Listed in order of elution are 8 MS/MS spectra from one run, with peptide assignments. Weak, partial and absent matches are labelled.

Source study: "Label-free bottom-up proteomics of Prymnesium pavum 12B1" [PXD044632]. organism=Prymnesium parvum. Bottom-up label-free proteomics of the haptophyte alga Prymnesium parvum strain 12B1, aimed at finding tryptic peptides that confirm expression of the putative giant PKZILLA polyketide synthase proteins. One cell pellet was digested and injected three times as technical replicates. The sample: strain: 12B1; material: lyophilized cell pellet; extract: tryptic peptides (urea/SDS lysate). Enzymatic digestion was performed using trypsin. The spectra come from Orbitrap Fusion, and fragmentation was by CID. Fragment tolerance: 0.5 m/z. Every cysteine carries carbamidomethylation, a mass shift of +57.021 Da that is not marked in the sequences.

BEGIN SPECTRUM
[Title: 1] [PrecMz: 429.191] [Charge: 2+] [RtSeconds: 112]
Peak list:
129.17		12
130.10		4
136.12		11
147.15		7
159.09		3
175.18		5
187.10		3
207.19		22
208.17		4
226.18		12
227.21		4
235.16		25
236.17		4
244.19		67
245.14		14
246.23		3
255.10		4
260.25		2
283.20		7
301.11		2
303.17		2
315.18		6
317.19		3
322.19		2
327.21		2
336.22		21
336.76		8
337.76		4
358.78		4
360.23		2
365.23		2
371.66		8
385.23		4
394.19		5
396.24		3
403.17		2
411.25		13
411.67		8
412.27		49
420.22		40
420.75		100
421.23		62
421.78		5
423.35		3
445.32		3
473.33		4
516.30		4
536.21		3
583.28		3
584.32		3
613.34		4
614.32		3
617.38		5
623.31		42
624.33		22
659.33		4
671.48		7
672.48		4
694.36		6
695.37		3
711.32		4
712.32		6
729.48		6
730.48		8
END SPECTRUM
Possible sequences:
* YASTCQK [0.85]
Bond coverage: 5 of 6 | Source protein: fructose-bisphosphate aldolase (AB1Y20_017193, A0AB34IAX9) | Species: Prymnesium parvum | Order not fixed by the main ion series: Y1-A2
Annotated peaks: y1-H2O 129.17, y1 147.15, a2 207.19, b2 235.16, b3 322.19, p-H2O(2+) 420.22, b4 423.35, y4 536.21, b5 583.28, y5 623.31, y5 iso1 624.33, b6 711.32

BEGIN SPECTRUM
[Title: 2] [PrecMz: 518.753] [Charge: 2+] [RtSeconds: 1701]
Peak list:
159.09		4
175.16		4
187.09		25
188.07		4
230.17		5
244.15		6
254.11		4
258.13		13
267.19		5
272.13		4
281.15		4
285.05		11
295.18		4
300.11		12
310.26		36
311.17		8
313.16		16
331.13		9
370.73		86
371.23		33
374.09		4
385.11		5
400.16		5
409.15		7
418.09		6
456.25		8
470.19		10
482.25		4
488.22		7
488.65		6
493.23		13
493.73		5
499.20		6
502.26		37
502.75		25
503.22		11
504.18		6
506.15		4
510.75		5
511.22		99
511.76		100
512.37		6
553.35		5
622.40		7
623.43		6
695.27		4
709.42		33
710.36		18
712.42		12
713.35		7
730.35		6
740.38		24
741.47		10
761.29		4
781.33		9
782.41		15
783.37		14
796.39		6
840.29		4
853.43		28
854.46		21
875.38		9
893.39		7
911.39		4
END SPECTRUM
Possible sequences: no peptide assigned

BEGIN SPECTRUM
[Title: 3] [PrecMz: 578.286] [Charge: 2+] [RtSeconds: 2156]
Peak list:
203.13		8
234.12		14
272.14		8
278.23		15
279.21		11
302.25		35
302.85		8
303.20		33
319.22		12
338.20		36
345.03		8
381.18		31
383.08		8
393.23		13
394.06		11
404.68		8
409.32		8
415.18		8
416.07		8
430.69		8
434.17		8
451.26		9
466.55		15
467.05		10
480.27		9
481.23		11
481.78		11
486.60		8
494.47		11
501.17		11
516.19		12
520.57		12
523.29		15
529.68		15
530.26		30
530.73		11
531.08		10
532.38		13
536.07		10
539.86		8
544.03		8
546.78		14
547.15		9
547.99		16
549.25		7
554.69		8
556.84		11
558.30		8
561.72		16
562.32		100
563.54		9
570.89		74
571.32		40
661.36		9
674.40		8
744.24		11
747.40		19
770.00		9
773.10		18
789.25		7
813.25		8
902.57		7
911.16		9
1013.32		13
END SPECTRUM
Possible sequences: none found

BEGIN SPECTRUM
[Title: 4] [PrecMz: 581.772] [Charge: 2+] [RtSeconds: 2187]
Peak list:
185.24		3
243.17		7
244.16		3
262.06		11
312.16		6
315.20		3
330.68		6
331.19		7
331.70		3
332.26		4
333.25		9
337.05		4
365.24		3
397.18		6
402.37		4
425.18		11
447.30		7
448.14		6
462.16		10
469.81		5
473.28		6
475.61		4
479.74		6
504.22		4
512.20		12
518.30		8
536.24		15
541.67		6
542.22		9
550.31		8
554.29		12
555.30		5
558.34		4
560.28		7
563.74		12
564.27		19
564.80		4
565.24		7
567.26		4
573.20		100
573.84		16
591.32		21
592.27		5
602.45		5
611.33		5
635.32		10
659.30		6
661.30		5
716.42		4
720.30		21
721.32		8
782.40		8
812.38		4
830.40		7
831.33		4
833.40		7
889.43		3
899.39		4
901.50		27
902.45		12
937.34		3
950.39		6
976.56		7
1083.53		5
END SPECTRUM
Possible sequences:
* TCADLEASAPK [0.95]
Bond coverage: 5 of 10 | Source protein: Plastid lipid-associated protein/fibrillin conserved domain-containing protein (AB1Y20_016048, A0AB34K4S4) | Species: Prymnesium parvum | Order not fixed by the main ion series: T1-C2, D4-L5, S8-K11
Annotated peaks: b2 262.06, b3 333.25, y4 402.37, y5 473.28, p-H2O(2+) 573.20, y6 602.45, y8-H2O 812.38, y9 901.50, y9 iso1 902.45

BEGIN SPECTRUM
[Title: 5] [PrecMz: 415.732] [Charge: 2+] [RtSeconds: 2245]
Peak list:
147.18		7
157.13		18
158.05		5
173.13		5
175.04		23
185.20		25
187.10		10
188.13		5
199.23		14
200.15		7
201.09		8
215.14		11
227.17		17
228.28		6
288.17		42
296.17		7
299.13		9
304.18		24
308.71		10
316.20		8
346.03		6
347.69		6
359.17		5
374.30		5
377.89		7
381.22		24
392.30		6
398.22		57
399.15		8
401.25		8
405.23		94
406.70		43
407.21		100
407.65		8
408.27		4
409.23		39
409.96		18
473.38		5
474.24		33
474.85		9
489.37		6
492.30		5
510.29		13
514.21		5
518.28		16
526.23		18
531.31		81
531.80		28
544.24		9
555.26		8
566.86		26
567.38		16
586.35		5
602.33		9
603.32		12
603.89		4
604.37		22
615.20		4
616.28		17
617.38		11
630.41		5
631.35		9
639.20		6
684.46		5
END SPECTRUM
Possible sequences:
* QAILEEK [0.65]
Annotated peaks: y1 147.18, b3-NH3 296.17, y5(2+) 316.20, y3 405.23, p-H2O(2+) 407.21, b4-NH3 409.23, y4 518.28, b5 555.26, y5 631.35

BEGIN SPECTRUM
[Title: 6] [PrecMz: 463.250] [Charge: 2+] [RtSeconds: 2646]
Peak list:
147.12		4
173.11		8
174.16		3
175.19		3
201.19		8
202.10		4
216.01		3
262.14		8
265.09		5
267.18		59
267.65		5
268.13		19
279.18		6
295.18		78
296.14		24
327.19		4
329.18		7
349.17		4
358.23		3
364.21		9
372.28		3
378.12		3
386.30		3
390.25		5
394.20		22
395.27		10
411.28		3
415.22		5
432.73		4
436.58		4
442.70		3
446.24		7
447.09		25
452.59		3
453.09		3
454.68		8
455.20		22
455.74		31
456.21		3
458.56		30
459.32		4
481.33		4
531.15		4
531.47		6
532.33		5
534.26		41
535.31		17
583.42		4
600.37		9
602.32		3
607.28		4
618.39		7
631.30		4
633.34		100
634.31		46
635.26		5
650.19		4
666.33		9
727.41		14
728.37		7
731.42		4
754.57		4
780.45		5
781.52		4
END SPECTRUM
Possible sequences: no reliable match

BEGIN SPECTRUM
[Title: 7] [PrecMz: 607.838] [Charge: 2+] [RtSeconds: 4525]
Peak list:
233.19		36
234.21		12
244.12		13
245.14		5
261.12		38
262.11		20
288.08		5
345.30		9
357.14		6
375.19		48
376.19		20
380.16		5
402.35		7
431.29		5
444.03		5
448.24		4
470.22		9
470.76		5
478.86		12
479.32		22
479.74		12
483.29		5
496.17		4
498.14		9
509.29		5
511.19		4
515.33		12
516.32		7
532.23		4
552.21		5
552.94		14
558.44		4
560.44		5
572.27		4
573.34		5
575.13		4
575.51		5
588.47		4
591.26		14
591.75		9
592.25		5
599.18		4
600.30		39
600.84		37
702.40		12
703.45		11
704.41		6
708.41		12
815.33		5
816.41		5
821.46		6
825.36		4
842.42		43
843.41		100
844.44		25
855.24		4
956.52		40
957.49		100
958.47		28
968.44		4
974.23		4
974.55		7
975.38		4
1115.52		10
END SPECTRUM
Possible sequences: not identified

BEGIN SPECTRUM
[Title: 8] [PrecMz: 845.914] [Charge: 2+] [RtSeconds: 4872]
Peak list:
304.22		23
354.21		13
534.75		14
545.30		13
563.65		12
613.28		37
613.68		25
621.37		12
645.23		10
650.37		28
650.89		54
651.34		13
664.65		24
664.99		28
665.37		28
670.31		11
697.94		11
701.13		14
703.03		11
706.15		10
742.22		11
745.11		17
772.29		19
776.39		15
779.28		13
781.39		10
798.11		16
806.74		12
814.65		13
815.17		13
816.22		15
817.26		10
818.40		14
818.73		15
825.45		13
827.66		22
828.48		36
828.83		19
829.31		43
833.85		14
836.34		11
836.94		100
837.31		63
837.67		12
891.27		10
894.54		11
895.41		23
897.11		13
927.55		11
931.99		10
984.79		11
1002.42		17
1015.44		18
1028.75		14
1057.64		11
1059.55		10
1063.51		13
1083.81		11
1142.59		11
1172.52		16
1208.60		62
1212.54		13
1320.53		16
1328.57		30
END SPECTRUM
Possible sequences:
* QLEFENTSEPLVER [0.60]
Annotated peaks: y2 304.22, b3-NH3 354.21, y5 613.28, y6 742.22, y7 829.31, p-H2O(2+) 836.94, y11 1320.53